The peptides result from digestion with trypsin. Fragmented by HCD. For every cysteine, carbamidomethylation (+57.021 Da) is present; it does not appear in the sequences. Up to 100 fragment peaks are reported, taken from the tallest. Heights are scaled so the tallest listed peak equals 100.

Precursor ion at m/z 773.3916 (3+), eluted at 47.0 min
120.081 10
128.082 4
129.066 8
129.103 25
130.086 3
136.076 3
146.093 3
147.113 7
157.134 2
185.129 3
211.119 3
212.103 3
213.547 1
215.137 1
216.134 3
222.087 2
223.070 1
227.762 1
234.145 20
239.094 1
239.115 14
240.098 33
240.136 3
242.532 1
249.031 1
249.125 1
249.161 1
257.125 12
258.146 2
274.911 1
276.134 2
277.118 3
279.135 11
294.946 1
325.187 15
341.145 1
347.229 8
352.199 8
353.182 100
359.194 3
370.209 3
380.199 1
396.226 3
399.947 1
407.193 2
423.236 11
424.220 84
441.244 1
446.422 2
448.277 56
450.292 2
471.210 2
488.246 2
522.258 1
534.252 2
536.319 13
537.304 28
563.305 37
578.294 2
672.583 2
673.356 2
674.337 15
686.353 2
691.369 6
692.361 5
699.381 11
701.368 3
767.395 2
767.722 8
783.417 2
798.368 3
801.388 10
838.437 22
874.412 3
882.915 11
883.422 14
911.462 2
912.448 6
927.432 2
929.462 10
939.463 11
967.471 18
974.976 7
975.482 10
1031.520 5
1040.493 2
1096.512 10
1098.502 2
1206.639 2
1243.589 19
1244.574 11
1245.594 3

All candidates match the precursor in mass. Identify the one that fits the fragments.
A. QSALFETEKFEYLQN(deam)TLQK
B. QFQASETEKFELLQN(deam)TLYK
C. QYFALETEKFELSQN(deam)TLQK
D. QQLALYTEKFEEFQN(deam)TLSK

Result: D, QQLALYTEKFEEFQN(deam)TLSK. b and y ion matches: 2 for A, 4 for B, 1 for C and 19 for D.

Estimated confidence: almost certain
Peak annotations: 120.08 immonium F, 129.10 y1-H2O, 130.09 y1-NH3, 136.08 immonium Y, 147.11 y1, 157.13 internal-LA-CO, 185.13 internal-LA, 216.13 y2-H2O, 234.15 y2, 239.12 b2-H2O, 240.10 b2-NH3, 240.14 internal-EK-H2O, 249.13 internal-FE-CO, 257.13 b2, 258.15 internal-EK, 276.13 internal-FQ, 277.12 internal-FE, 347.23 y3, 352.20 b3-H2O, 353.18 b3-NH3, 359.19 internal-TEK, 370.21 b3, 423.24 b4-H2O, 424.22 b4-NH3, 441.24 b4, 448.28 y4, 522.26 internal-YTEK, 534.25 internal-EKFE, 536.32 b5-H2O, 537.30 b5-NH3, 563.31 y5, 673.36 y6-H2O, 674.34 y6-NH3, 686.35 y11(2+), 691.37 y6, 699.38 b6-H2O, 767.40 precursor-H2O(3+), 767.72 precursor-NH3(3+), 801.39 y13(2+), 838.44 y7, 874.41 y14-NH3(2+), 882.92 y14(2+), 883.42 y14(2+) iso1, 927.43 b15-NH3(2+), 929.46 b8-H2O, 939.46 y15(2+), 967.47 y8, 974.98 y16(2+), 975.48 y16(2+) iso1, 1031.52 y17(2+), 1096.51 y9, 1243.59 y10